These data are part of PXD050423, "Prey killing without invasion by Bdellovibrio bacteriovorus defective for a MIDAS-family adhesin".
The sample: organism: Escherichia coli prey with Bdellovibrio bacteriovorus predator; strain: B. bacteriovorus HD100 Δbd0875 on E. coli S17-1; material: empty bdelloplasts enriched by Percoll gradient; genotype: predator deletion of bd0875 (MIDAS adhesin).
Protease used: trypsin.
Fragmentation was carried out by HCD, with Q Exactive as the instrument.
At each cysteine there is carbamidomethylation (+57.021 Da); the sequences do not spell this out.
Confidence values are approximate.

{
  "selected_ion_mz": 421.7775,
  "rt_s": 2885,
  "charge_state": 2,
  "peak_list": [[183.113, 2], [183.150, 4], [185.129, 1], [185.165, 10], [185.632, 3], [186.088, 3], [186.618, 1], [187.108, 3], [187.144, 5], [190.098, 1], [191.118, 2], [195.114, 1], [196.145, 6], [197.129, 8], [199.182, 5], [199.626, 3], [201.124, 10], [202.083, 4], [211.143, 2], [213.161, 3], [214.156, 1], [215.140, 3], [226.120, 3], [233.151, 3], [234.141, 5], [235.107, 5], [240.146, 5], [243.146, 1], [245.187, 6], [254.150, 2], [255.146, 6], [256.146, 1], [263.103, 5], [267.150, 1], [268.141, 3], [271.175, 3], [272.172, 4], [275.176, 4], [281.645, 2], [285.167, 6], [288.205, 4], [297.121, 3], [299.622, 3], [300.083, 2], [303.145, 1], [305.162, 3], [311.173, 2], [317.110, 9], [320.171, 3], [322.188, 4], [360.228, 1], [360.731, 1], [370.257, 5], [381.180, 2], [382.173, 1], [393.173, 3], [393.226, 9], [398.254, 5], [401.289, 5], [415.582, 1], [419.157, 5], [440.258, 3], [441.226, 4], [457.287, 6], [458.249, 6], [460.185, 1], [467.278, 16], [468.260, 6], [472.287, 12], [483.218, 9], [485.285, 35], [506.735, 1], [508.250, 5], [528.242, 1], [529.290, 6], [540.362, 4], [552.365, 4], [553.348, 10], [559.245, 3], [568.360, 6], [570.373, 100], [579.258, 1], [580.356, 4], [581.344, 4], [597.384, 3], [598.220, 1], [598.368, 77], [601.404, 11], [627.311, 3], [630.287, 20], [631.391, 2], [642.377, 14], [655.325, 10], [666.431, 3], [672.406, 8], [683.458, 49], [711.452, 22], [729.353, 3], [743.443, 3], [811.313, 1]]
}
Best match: LQISRLI (low); else IQISRLI (low)
The sequence fits with Ile and with Leu.
Precursor neutral mass: 841.540 Da
Interpreted peaks (best match):
* 214.156 = a2
* 245.187 = y2
* 401.289 = y3
* 570.373 = a5
* 580.356 = b5-H2O
* 581.344 = b5-NH3
* 598.368 = b5
* 601.404 = y5
* 683.458 = a6
* 711.452 = b6